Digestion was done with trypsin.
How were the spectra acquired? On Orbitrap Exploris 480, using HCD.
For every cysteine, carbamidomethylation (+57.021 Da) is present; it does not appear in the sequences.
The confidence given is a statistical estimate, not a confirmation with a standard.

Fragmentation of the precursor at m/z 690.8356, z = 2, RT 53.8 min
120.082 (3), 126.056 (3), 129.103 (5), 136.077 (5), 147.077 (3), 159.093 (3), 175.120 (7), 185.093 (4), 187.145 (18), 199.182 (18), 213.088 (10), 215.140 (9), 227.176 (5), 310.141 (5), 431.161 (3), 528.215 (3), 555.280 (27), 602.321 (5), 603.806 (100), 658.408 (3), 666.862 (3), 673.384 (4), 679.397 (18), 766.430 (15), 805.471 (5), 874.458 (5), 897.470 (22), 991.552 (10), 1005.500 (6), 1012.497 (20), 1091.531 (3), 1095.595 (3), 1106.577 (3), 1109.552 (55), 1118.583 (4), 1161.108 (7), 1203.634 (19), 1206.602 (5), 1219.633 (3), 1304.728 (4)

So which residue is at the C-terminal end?
Arginine, i.e. R.

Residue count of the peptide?
12 residues.

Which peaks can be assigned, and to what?
y1 +R 175.120
y5 679.397
y6 +S 766.430
y7 +M 897.470
y8 +D 1012.497
y9 +P 1109.552
y9++ 555.280
y10 +P 1206.602
y10++ 603.806
y9-H2O 1091.531
a2 147.077
SP internal 185.093
PD internal 213.088
PPD internal 310.141
PDMS internal 431.161
PPDMS internal 528.215
immonium F 120.082

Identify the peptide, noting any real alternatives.
SSPPDMSPFFLR 99%

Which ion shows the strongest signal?
m/z 603.806, ion y10++, the last 10 residues (PPDMSPFFLR), charge 2+.

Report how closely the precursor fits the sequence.
m/z (calc) = 690.8345; error = +1.6 ppm.

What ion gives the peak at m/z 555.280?
The ion observed at m/z 555.280 is y9++. It represents the last 9 residues (PDMSPFFLR), charge 2+.

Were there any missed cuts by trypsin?
The peptide contains none.